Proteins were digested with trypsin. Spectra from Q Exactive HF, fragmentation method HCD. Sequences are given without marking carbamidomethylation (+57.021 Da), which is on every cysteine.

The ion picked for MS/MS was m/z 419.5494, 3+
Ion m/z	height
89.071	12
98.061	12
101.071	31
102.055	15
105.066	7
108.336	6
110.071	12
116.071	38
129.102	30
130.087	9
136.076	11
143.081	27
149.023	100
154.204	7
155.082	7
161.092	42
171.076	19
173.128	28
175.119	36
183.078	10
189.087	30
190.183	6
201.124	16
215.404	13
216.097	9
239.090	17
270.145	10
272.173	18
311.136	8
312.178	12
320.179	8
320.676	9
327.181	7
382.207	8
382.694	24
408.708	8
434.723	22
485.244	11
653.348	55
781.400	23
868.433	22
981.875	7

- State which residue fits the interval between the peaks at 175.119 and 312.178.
  Gap 137.059: histidine (H), residue mass 137.059.

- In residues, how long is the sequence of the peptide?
  Residues: 12.

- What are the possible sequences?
  #1 STVTSQGGQVHR, probability 0.99

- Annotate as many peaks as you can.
  101.071 = Q immonium, 110.071 = H immonium, 161.092 = a2, 171.076 = b2-H2O, 173.128 = TV-CO internal, 175.119 = y1, 189.087 = b2, 201.124 = TV internal, 216.097 = SQ internal, 270.145 = b3-H2O, 312.178 = y2, 327.181 = y6++, 382.694 = y7-NH3++, 434.723 = y8++, 485.244 = y9++, 653.348 = y6, 781.400 = y7, 868.433 = y8

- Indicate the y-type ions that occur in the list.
  y1, y2, y6, y7, y8 and y9.

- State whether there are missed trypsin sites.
  No missed sites.